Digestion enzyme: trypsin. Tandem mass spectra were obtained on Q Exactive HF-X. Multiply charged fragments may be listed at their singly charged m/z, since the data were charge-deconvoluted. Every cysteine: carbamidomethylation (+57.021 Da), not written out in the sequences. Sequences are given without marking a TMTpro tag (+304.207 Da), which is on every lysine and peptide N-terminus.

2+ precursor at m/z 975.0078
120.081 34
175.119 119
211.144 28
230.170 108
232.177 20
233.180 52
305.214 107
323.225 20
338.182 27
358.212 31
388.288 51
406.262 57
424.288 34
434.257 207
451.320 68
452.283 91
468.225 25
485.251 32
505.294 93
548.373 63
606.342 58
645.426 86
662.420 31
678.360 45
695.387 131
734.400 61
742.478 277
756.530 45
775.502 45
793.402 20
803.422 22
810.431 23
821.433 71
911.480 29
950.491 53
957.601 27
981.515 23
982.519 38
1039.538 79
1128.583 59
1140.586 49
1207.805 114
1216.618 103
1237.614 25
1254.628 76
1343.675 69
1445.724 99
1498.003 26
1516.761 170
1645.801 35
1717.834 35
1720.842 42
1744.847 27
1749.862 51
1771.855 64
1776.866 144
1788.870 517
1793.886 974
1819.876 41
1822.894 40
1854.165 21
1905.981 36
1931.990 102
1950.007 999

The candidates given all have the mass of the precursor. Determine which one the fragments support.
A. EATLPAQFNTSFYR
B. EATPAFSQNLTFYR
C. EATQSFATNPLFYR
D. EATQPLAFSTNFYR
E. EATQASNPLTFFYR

Which one? C, EATQSFATNPLFYR. b and y ion matches: 7 for A, 7 for B, 15 for C, 8 for D and 8 for E.

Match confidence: almost certain
Peak annotations: 434.257 (b1) | 695.387 (y5) | 175.119 (y1) | 305.214 (cleaved tag) | 505.294 (b2) | 1039.538 (b7) | 1254.628 (b9) | 821.433 (b5) | 1343.675 (y11) | 734.400 (b4) | 1128.583 (y9) | 606.342 (b3) | 406.262 (a1) | 950.491 (b6-H2O) | 1140.586 (b8) | 678.360 (y5-NH3) | 120.081 (imm F) | 485.251 (y3) | 358.212 (internal-PLF) | 338.182 (y2) | 468.225 (y3-NH3) | 981.515 (y8) | 803.422 (b5-H2O)